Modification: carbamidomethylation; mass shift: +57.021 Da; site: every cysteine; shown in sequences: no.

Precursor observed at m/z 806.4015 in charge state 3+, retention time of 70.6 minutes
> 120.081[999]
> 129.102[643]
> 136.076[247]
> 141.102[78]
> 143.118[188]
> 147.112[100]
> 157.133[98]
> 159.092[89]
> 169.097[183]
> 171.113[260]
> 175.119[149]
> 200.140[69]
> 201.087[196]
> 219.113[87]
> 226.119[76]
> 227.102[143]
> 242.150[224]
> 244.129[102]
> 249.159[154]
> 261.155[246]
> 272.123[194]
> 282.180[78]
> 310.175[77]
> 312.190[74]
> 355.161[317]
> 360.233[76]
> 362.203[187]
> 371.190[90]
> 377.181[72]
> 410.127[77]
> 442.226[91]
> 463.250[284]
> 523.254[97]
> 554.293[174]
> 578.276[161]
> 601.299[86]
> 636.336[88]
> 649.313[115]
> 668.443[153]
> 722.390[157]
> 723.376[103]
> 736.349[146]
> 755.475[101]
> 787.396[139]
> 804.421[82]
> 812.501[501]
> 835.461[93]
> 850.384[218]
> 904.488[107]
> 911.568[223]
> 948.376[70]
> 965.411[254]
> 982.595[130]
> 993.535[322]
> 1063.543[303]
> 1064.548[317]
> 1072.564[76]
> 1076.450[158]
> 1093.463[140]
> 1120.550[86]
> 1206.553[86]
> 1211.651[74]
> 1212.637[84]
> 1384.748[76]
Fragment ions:
imm(F) 120.081
y1-H2O 129.102
y1 147.112
b2 200.140
y2-NH3 244.129
y2 261.155
PAI internal 282.180
PEQ internal 355.161
y3 362.203
SAFA internal 377.181
y4 463.250
b5 554.293
y5 578.276
PEQPAI internal 636.336
y6 649.313
b7 722.390
y7 736.349
b8 835.461
y8 850.384
b9-H2O 904.488
y9-NH3 948.376
y9 965.411
b10 993.535
y10-NH3 1076.450
y10 1093.463
y11 1206.553
b12 1211.651
Top hit: KAPEQPAISAFALQDNSADTTNK (confident)
PTMs: none
Molecular formula: C103H165N29O38
Error: -1.8 ppm
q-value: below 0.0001
Protein's organism: Proteus mirabilis

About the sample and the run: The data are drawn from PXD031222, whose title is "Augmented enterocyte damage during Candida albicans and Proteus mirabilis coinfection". Species listed for the study: Candida albicans and Proteus mirabilis HI4320. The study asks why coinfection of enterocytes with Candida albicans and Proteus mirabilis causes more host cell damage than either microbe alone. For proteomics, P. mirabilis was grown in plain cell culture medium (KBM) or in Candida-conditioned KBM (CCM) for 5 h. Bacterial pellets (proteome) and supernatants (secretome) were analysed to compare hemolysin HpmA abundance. Experimental condition: strain: HI4320; medium: KBM cell culture medium; treatment: none (unconditioned medium); time: 5 h. The sample was digested using trypsin. Spectrometer: Q Exactive HF.